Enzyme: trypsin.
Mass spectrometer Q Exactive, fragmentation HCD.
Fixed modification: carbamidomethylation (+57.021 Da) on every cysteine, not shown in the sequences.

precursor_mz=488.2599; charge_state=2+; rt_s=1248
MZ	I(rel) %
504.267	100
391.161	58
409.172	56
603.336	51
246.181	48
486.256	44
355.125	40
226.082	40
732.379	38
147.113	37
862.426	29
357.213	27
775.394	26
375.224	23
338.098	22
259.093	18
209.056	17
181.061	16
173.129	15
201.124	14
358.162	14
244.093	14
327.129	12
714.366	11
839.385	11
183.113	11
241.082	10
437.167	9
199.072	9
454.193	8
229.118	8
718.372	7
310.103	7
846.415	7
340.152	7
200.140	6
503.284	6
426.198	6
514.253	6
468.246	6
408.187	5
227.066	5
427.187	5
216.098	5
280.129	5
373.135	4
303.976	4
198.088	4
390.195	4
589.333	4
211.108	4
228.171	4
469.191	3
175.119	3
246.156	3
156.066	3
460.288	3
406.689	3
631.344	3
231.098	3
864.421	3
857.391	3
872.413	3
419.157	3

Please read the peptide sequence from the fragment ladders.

Precursor at m/z 488.2599 and 2+, hence neutral mass 974.505 Da.

y-ion ladder, read starting at the C-terminus, from H2O plus a proton (19.018):
y1 147.113: +128.095 = K
y3 390.195: +243.082 = possibly D + Q, or E + N, or G + W (order not shown)
y4 503.284: +113.089 = L/I
y5 631.344: +128.060 = Q
y6 718.372: +87.028 = S
y7 775.394: +57.022 = G
y8 862.426: +87.032 = S
Last y ion to whole peptide (MH+): 113.09 = L/I

The steps fix LSGSQL[243.082]K, where a mass stands for residues that they leave open. I and L are not distinguished.

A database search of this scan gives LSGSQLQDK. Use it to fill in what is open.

The gap of 243.082 is QD, calculated 243.086.
The whole peptide comes to 974.503 Da, against 974.505 measured.

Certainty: high
Interpreted peaks:
- 147.113: y1
- 173.129: a2
- 183.113: b2-H2O
- 201.124: b2
- 390.195: y3
- 486.256: y4-NH3
- 503.284: y4
- 631.344: y5
- 718.372: y6
- 775.394: y7
- 862.426: y8
Looks chimeric with: ENEVEEVK (2+), giving b2 244.093, y2 246.181, b3 373.135, y3 375.224, y4 504.267, y5 603.336, y6 732.379, y7 846.415